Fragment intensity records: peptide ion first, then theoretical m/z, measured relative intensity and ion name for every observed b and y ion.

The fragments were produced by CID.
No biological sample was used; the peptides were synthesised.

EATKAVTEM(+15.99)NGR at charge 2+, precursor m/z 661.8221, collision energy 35
300.671	3	b6++
302.135	3	b3
346.183	1	y3
411.692	9	y7++
430.230	19	b4
447.211	4	y8++
493.219	24	y4
501.267	14	b5
511.258	42	y9++
561.782	31	y10++
597.301	27	y11++
600.335	22	b6
622.261	36	y5
701.383	11	b7
723.309	61	y6
822.377	86	y7
830.425	14	b8
893.415	100	y8
977.461	4	b9
1021.510	5	y9
1148.525	3	b11

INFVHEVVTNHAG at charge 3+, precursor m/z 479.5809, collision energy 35
228.134	19	b2
250.117	3	y5++
284.135	3	y3
299.651	5	y6++
349.185	3	y7++
370.690	5	b6++
375.203	6	b3
398.178	19	y4
413.706	11	y8++
420.224	13	b7++
469.758	29	b8++
482.236	1	y9++
499.226	28	y5
520.282	1	b9++
531.770	30	y10++
577.304	3	b10++
598.294	24	y6
605.304	100	y11++
611.330	2	b5
645.833	8	b11++
662.326	53	y12++
681.352	4	b12++
697.363	5	y7
740.373	2	b6
826.405	4	y8
839.441	5	b7
963.464	1	y9

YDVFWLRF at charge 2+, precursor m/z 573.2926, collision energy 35
166.086	14	y1
279.098	34	b2
322.187	25	y2
378.166	26	b3
384.713	2	y5++
434.247	8	y6++
435.271	38	y3
490.753	74	b7++
491.761	100	y7++
525.234	14	b4
621.351	45	y4
711.314	14	b5
768.419	49	y5
824.398	9	b6
867.488	32	y6
980.499	51	b7
982.515	18	y7

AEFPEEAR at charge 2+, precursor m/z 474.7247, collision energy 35
201.087	32	b2
246.156	2	y2
301.151	5	y5++
348.155	39	b3
375.199	100	y3
439.206	2	y7++
504.241	2	y4
601.294	90	y5
703.293	2	b6
748.362	67	y6

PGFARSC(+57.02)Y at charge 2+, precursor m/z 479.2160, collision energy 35
155.081	25	b2
182.081	16	y1
265.148	2	b5++
302.150	18	b3
308.664	2	b6++
342.112	7	y2
373.187	8	b4
388.679	49	b7++
402.179	7	y6++
429.144	6	y3
430.690	1	y7++
529.288	21	b5
585.245	24	y4
616.320	8	b6
656.282	60	y5
776.351	17	b7
803.350	75	y6
860.372	100	y7

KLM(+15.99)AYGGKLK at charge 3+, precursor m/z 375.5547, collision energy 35
130.602	1	y2++
147.113	10	y1
194.650	3	y3++
223.160	8	y4++
230.633	1	b4++
242.186	3	b2
251.671	25	y5++
260.197	7	y2
312.165	8	b5++
333.203	16	y6++
340.675	26	b6++
369.186	26	b7++
388.292	2	y3
389.222	8	b3
433.234	6	b8++
442.239	15	y8++
445.313	19	y4
460.259	68	b4
489.776	19	b9++
498.781	59	y9++
502.335	100	y5
623.322	9	b5
665.398	6	y6
680.344	1	b6
736.435	5	y7
737.365	2	b7

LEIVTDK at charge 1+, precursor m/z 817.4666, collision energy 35
243.134	20	b2
262.140	7	y2
356.218	40	b3
363.187	75	y3
455.286	19	b4
462.256	49	y4
556.334	13	b5
575.340	100	y5
671.361	26	b6
704.383	5	y6

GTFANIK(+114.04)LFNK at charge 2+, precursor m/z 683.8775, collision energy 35
261.156	19	y2
306.145	5	b3
377.182	9	b4
408.224	35	y3
438.769	1	y6++
491.225	5	b5
495.790	5	y7++
521.308	63	y4
531.309	12	y8++
604.309	12	b6
604.843	40	y9++
655.367	14	y10++
763.446	100	y5
846.447	26	b7
876.530	34	y6
959.531	23	b8
990.573	54	y7
1061.610	24	y8
1106.599	22	b9
1208.679	4	y9
1220.642	12	b10

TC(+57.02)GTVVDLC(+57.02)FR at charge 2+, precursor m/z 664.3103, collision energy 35
262.086	19	b2
319.107	7	b3
322.187	11	y2
420.155	11	b4
482.218	26	y3
519.223	22	b5
595.302	22	y4
613.786	11	y10++
618.292	30	b6
710.329	59	y5
733.319	11	b7
809.397	100	y6
846.403	7	b8
908.466	44	y7
1006.433	4	b9
1009.514	15	y8
1066.535	67	y9
1153.502	7	b10

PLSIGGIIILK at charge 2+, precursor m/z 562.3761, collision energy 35
211.144	20	b2
260.197	4	y2
298.176	13	b3
373.281	5	y3
411.260	6	b4
457.308	2	y9++
468.282	3	b5
486.365	5	y4
513.850	2	y10++
525.303	2	b6
599.449	2	y5
638.387	3	b7
656.471	14	y6
713.492	58	y7
751.471	5	b8
826.576	18	y8
864.555	5	b9
913.608	100	y9
977.639	3	b10
1026.692	7	y10

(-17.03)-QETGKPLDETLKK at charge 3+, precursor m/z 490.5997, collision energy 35
147.113	5	y1
241.082	17	b2
245.173	14	y4++
275.208	8	y2
309.695	23	y5++
312.653	3	b6++
342.130	16	b3
367.208	15	y6++
369.195	2	b7++
388.292	16	y3
399.151	7	b4
423.750	7	y7++
426.709	5	b8++
472.277	64	y8++
527.246	13	b5
536.324	22	y9++
541.754	2	b10++
564.835	51	y10++
598.296	3	b11++
615.359	100	y11++
618.382	23	y5
624.299	13	b6
662.343	6	b12++
679.880	1	y12++
733.409	26	y6
737.383	8	b7
846.493	2	y7
852.410	28	b8
943.546	22	y8
981.452	5	b9
1082.500	1	b10
1195.584	3	b11

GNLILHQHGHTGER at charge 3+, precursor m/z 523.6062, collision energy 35
172.072	8	b2
175.119	2	y1
285.156	19	b3
300.148	2	y5++
328.659	3	y6++
361.183	3	y3
397.189	5	y7++
398.240	7	b4
457.254	3	b8++
461.218	6	y8++
462.231	6	y4
485.764	3	b9++
529.747	8	y9++
554.294	4	b10++
586.289	100	y10++
599.290	4	y5
642.831	73	y11++
648.383	6	b6
656.311	9	y6
697.850	6	b13++
699.373	18	y12++
776.441	2	b7
793.370	7	y7
913.500	2	b8
921.429	3	y8